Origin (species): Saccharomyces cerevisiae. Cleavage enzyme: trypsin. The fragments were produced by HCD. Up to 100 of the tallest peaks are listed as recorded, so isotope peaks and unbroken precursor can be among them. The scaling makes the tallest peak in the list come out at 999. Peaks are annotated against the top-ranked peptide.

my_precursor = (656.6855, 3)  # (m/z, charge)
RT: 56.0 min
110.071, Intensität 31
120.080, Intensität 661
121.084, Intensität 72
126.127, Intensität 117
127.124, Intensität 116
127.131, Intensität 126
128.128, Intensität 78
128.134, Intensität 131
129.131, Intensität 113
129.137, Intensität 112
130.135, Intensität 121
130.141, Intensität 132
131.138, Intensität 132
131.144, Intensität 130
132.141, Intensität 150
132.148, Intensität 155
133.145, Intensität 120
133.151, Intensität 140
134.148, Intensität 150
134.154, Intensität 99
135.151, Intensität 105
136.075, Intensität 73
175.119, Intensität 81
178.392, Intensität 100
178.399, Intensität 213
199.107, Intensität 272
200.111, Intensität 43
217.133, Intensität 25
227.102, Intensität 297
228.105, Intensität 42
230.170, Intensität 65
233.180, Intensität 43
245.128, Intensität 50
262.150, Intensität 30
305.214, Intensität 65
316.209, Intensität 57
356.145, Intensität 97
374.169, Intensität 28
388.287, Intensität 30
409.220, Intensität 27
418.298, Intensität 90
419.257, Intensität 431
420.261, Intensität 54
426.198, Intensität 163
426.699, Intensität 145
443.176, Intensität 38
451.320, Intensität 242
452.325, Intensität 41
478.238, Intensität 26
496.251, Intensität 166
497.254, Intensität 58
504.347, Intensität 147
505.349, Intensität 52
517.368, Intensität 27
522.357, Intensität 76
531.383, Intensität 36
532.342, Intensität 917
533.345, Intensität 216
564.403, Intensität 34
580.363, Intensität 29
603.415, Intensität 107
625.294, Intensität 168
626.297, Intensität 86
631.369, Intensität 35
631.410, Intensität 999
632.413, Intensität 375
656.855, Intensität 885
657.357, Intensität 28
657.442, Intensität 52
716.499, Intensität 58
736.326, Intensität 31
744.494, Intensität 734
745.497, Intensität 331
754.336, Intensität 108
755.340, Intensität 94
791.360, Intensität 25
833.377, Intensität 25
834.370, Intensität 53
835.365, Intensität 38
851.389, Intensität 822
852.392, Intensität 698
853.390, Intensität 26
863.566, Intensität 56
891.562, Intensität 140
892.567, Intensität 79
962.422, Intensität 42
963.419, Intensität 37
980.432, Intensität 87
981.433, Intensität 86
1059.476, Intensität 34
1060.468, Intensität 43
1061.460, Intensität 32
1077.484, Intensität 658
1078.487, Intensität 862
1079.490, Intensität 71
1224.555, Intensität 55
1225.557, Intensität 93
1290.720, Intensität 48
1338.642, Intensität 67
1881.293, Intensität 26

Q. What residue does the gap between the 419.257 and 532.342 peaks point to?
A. The match is leucine or isoleucine (L/I): gap 113.085, residue mass 113.084.

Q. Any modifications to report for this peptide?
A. Yes, specifically a TMTpro tag on the N-terminus.

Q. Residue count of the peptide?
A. 14 residues in total.

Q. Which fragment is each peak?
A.
* 175.119 = y1+ +R
* 262.150 = y2+ +S
* 409.220 = y3+ +F
* 496.251 = y4+ +S
* 625.294 = y5+ +E
* 754.336 = y6+ +E
* 851.389 = y7+ +P
* 426.198 = y7++
* 980.432 = y8+ +E
* 1077.484 = y9+ +P
* 1224.555 = y10+ +F
* 419.257 = b1+ +[TMTpro]-N
* 532.342 = b2+ +I
* 631.410 = b3+ +V
* 744.494 = b4+ +L
* 891.562 = b5+ +F
* 245.128 = y2-NH3+
* 478.238 = y4-H2O+
* 736.326 = y6-H2O+
* 833.377 = y7-H2O+
* 834.370 = y7-NH3+
* 962.422 = y8-H2O+
* 1059.476 = y9-H2O+
* 1060.468 = y9-NH3+
* 504.347 = a2+
* 603.415 = a3+
* 716.499 = a4+
* 863.566 = a5+
* 199.107 = PE-CO internal
* 227.102 = PE internal
* 356.145 = EPE internal
* 374.169 = FPE internal
* 443.176 = PEES internal
* 120.080 = imm. F
* 305.214 = intact tag
* 126.127 = reporter ion
* 127.124 = reporter ion
* 127.131 = reporter ion
* 128.128 = reporter ion
* 128.134 = reporter ion
* 129.131 = reporter ion
* 129.137 = reporter ion
* 130.135 = reporter ion
* 130.141 = reporter ion
* 131.138 = reporter ion
* 131.144 = reporter ion
* 132.141 = reporter ion
* 132.148 = reporter ion
* 133.145 = reporter ion
* 133.151 = reporter ion
* 134.148 = reporter ion
* 134.154 = reporter ion
* 135.151 = reporter ion
* 121.084 = imm. F isotope
* 200.111 = PE-CO internal isotope
* 228.105 = PE internal isotope
* 420.261 = b1+ isotope
* 426.699 = y7++ isotope
* 497.254 = y4+ isotope
* 505.349 = a2+ isotope
* 533.345 = b2+ isotope
* 626.297 = y5+ isotope
* 632.413 = b3+ isotope
* 745.497 = b4+ isotope
* 755.340 = y6+ isotope
* 852.392 = y7+ isotope
* 853.390 = y7+ 2nd isotope
* 892.567 = b5+ isotope
* 963.419 = y8-H2O+ isotope
* 981.433 = y8+ isotope
* 1078.487 = y9+ isotope
* 1079.490 = y9+ 2nd isotope

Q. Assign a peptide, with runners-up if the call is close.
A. [TMTpro]-NIVLFPEPEESFSR, probability 99%

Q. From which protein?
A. cAMP-dependent protein kinase regulatory subunit (BCY1, P07278), residues 58 to 71.

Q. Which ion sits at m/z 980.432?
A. What appears at m/z 980.432 is y8+, namely the last 8 residues (EPEESFSR), charge 1+.

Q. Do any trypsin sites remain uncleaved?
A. None present.

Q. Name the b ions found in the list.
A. b1, b2, b3, b4 and b5.